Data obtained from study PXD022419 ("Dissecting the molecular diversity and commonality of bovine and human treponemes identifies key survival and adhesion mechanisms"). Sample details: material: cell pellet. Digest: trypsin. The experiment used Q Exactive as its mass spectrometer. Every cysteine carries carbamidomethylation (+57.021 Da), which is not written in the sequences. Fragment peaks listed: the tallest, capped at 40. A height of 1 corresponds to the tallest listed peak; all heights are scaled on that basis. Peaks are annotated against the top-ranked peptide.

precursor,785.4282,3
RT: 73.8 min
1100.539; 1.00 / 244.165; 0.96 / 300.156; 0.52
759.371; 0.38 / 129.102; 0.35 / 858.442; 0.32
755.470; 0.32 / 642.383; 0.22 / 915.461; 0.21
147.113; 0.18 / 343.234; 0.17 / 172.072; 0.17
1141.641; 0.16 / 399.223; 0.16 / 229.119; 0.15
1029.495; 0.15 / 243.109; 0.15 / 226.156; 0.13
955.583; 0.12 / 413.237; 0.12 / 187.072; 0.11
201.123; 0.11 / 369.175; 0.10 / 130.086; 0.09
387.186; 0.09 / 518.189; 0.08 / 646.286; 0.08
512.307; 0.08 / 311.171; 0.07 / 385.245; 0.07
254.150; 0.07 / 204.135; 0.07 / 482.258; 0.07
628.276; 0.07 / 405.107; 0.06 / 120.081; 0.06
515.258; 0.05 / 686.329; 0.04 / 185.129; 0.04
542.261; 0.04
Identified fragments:
| m/z | ion |
|---|---|
| 147.113 | y_1 |
| 244.165 | y_2 |
| 343.234 | y_3 |
| 642.383 | y_6 |
| 755.470 | y_7 |
| 955.583 | y_9 |
| 1141.641 | y_11 |
| 646.286 | b_5 |
| 759.371 | b_6 |
| 858.442 | b_7 |
| 915.461 | b_8 |
| 1029.495 | b_9 |
| 515.258 | b_9++ |
| 1100.539 | b_10 |
| 129.102 | y_1-H2O |
| 130.086 | y_1-NH3 |
| 226.156 | y_2-H2O |
| 628.276 | b_5-H2O |
| 542.261 | b_10-NH3++ |
| 172.072 | internal GN |
| 185.129 | internal AI |
| 187.072 | internal DA |
| 201.123 | internal SI |
| 229.119 | internal DL |
| 243.109 | internal GNA |
| 300.156 | internal AID |
| 385.245 | internal ASII |
| 387.186 | internal IDAS |
| 399.223 | internal GEIV |
| 405.107 | internal CED |
| 413.237 | internal IIGE |
| 518.189 | internal LCED |
Putative peptide: KLCEDLVGNAIDASIIGEIVPK - 99%
Precursor mass error: +2.7 ppm | Backbone bonds with an ion: 13 of 21 | Protein: Selenide, water dikinase (selD, A0A0B7GWY0) | Residues: 305-326 | Precursor neutral mass: 2353.263 Da | Order taken from the database: K1-D5, D12-A13, S14-I15, G17-I19